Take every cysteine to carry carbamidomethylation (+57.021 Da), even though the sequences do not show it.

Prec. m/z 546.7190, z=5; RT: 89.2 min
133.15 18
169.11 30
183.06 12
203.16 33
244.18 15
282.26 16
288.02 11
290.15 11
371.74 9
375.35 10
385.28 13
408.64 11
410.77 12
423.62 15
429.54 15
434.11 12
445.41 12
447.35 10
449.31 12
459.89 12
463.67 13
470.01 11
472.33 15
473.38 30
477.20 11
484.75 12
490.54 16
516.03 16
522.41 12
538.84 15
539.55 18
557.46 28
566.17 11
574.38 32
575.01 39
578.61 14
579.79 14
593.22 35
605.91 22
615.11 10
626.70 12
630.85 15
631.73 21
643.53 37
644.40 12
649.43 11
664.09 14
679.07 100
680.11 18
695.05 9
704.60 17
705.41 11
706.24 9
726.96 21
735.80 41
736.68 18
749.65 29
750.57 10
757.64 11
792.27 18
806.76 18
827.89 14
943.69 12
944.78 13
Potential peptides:
#1 MVGPDRIPIPALLATAAVHNYLIRK	secure
Modified residues: none
Formula: C125H209N35O31S
Calculated monoisotopic mass: 2728.5574 Da
Share of listed intensity explained: 31%
Cleavages seen: 8 of 24
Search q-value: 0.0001
Neutral mass: 2728.559 Da
Assigned peaks:
y7 943.69
y10++ 593.22
y11++ 643.53
y12++ 679.07
y13++ 735.80
y14++ 792.27
b3 288.02
b10++ 538.84
b11++ 574.38
b12++ 630.85
a2 203.16
b4 or b7++ 385.28

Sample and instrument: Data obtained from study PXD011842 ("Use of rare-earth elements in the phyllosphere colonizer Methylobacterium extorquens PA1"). The material is from Methylorubrum extorquens PA1. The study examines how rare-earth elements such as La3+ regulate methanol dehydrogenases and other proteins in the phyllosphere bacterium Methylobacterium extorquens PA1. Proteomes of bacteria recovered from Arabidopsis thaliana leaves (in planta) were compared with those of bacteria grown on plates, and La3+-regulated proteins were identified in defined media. Recorded for this sample: strain: PA1; material: bacterial cells. Digestion protease: trypsin. Peptides were fragmented with HCD and the spectra were recorded on Orbitrap Fusion. Expect fragment mass errors of up to 0.5 m/z.